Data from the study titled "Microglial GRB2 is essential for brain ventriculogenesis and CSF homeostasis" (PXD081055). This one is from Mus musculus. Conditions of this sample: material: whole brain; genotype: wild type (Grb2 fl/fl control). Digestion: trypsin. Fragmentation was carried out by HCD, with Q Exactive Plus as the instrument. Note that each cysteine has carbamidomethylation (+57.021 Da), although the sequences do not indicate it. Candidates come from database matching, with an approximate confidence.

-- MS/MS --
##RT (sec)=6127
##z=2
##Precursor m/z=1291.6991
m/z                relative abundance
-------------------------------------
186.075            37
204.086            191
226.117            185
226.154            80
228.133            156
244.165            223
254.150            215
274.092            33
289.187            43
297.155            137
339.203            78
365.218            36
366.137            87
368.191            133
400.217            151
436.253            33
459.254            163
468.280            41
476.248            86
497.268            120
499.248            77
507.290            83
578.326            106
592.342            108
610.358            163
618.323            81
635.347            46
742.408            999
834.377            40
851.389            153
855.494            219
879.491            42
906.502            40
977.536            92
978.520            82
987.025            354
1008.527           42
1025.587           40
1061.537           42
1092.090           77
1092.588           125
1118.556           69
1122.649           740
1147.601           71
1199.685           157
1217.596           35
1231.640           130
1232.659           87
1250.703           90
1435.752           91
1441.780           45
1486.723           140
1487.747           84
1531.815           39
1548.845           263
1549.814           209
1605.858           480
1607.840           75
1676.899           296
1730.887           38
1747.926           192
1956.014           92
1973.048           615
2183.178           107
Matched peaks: 244.17 is y2 +PK, 459.25 is y4 +SQ, 742.41 is y7 +PSV, 855.49 is y8 +L, 1025.59 is y10 +GL, 1122.65 is y11 +P, 1250.70 is y12 +Q, 1548.85 is y15 +PSN, 1605.86 is y16 +G, 1676.90 is y17 +A, 1747.93 is y18 +A, 1973.05 is y20 +PQ, 987.03 is y20^2, 2183.18 is y22 +PL, 1092.09 is y22^2, 400.22 is b4, 497.27 is b5 +P, 610.36 is b6 +L, 906.50 is b9 +PQA, 977.54 is b10 +A, 226.15 is y2-H2O, 1531.82 is y15-NH3, 1730.89 is y18-NH3, 1956.01 is y20-NH3, 978.52 is y20-NH3^2, 1147.60 is y23-NH3^2, 254.15 is b3-H2O, 592.34 is b6-H2O, 226.12 is internal-QP, 228.13 is internal-VQ, 297.16 is internal-PQA, 339.20 is internal-QPL, 368.19 is internal-PQAA, 436.25 is internal-QPLP, 499.25 is internal-PSVSQ, 507.29 is internal-PLPQA, 578.33 is internal-PLPQAA, 1092.59 is y22^2 13C
Best hit: ATVQPLPQAAGPSNQPGLLPSVSQPK, 0.99
Modifications: none | Chemical formula: C114H188N32O36 | Monoisotopic mass: 2581.3864 Da | Mass error: -1.1 ppm | Share of listed intensity explained: 77% | Bond coverage: 14 of 25 | Source protein: AP2-associated protein kinase 1 (Aak1, Q3UHJ0) | Species: Mus musculus | Precursor neutral mass: 2581.384 Da | Order not shown by the fragments: A1-Q4, P7-Q8, P12-N14, G17-L18, P20-V22, S23-Q24, P25-K26